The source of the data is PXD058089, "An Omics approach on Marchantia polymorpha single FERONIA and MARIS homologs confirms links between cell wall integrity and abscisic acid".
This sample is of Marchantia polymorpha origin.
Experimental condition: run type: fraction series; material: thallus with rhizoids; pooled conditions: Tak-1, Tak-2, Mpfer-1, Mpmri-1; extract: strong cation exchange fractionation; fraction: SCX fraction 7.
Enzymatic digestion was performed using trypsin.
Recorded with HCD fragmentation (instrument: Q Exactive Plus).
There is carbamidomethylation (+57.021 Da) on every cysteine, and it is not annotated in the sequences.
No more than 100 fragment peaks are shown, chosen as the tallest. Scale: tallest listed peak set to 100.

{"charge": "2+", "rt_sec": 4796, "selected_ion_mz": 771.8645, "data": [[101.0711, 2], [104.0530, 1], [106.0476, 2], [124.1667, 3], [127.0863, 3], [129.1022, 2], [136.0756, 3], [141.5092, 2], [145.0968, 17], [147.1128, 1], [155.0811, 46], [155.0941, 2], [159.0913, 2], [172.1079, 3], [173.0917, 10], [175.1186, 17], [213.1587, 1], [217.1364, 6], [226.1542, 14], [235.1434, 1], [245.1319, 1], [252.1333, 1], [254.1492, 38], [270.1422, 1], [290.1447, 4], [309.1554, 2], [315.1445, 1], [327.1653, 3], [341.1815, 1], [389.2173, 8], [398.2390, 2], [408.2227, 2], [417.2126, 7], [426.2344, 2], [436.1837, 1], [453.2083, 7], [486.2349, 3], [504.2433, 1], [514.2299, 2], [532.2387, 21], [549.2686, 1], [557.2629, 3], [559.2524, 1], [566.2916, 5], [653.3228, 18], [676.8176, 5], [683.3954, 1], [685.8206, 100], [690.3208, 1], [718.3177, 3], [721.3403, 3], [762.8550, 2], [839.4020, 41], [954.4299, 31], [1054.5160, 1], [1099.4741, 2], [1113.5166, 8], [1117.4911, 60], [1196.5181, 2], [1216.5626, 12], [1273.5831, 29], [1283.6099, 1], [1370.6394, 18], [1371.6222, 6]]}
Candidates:
- TAPGVYDWSLYDR [99%]
PTMs: none
Molecular formula: C71H99N17O22
Precursor error: -0.4 ppm
Bond coverage: 12 of 12
Organism: Marchantia polymorpha
Residues the ladder does not order: none
Peak annotations: imm(Y) 136.0756, a2 145.0968, b2-H2O 155.0811, imm(W) 159.0913, b2 173.0917, y1 175.1186, b3-H2O 252.1333, int PGV 254.1492, b3 270.1422, y2 290.1447, b4-H2O 309.1554, b4 327.1653, a5 398.2390, b5-H2O 408.2227, int PGVY 417.2126, b5 426.2344, y3-NH3 436.1837, y3 453.2083, int PGVYD 532.2387, y4-NH3 549.2686, y8++ 559.2524, y4 566.2916, y5 653.3228, y11-H2O++ 676.8176, y11++ 685.8206, int PGVYDW 718.3177, y12++ 721.3403, p-H2O++ 762.8550, y6 839.4020, y7 954.4299, y8-H2O 1099.4741, y8 1117.4911, y9 1216.5626, y10 1273.5831, y11 1370.6394